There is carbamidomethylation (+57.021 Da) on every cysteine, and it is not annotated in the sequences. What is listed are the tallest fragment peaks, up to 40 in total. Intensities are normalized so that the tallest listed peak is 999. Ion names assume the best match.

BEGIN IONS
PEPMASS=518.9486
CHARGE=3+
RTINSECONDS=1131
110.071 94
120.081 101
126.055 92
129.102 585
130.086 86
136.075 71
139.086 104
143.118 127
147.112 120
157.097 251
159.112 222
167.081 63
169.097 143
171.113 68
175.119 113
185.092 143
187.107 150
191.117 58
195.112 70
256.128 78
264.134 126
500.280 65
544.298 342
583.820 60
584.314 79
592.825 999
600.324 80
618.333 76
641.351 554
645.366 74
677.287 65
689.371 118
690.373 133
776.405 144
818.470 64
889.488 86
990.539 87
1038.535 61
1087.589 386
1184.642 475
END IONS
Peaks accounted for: {"y1 +K": 147.112, "y5": 645.366, "y6 +M": 776.405, "y7 +I": 889.488, "y8 +T": 990.539, "y9 +P": 1087.589, "y9^2": 544.298, "y10 +P": 1184.642, "y10^2": 592.825, "y11^2 +P": 641.351, "b2 +VS": 187.107, "b10": 1038.535, "y1-H2O": 129.102, "y1-NH3": 130.086, "y4-NH3": 500.280, "y10-H2O^2": 583.820, "y10-NH3^2": 584.314, "b2-H2O": 169.097, "b3-H2O": 256.128, "a2": 159.112, "SP-CO internal": 157.097, "SP-H2O internal": 167.081, "SP internal": 185.092, "PP internal": 195.112}
Putative IDs:
* VSSPPPTIMQQNKK (near certain)
Mods: none | Chemical formula: C67H115N19O21S | Theoretical neutral mass: 1553.8236 Da | Bonds covered: 10 of 13 | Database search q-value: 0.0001 | From protein: Tensin-1 (TNS1, Q9HBL0) | Organism: Homo sapiens | Precursor neutral mass: 1553.824 Da | Order taken from the database: V1-S2, Q11-K13

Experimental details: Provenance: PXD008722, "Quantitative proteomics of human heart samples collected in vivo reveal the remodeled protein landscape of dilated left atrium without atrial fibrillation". Organism: Homo sapiens. The digestion used trypsin. Fragmentation was carried out by HCD, with Q Exactive as the instrument.